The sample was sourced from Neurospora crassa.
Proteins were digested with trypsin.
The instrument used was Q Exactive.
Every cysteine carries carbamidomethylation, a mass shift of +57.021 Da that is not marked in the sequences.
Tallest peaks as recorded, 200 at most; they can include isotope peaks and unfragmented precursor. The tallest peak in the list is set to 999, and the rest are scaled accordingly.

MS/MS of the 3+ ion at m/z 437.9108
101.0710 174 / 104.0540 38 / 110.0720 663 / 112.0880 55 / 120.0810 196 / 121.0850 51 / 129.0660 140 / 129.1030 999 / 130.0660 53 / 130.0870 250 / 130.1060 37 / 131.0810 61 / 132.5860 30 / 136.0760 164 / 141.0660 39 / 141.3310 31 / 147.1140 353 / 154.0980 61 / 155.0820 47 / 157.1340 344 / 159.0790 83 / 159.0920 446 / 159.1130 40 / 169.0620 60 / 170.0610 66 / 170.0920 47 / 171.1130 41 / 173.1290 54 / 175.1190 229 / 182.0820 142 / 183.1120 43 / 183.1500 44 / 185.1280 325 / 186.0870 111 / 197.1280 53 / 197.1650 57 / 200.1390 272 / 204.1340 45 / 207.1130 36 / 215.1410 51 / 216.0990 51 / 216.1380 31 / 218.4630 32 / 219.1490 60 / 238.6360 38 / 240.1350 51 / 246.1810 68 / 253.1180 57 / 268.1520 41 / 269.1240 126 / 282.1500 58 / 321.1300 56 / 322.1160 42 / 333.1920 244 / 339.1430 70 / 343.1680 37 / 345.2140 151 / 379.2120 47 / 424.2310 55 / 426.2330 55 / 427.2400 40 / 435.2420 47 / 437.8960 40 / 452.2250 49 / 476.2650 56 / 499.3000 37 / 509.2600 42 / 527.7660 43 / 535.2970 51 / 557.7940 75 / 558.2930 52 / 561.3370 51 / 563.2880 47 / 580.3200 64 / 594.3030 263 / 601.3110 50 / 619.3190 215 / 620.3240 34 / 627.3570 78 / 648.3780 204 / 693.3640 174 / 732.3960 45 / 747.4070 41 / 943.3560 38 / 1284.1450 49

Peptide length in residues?
Its length is 11 residues.

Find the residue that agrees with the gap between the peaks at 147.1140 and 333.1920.
Gap: 186.0780 | Match: tryptophan (W) | Residue mass: 186.0793

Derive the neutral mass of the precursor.
A neutral mass of 1310.711 Da follows from (m/z − 1.00728) × 3.

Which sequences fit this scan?
KISNHLGTQWK
How sure: near certain, 99%
Other contenders: nothing close

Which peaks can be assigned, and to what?
ion	m/z
y1-H2O	129.10
imm H	110.07
imm W	159.09
y1	147.11
y1-NH3	130.09
y2	333.19
y5	619.32
imm Q	101.07
internal SNH	339.14
b5	580.32
b5-NH3++	282.15
internal SNH-H2O	321.13
b8++	426.23
y5-H2O	601.31
internal ISNH	452.23
y7++	435.24
b5-NH3	563.29
y6	732.40
y1-H2O iso1	130.11
y5 iso1	620.32

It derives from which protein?
Ribose-5-phosphate isomerase (ppm-3, V5IM49), residues 223 to 233.

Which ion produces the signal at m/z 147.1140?
For m/z 147.1140, the assignment is y1: the last residue (K), charge 1+.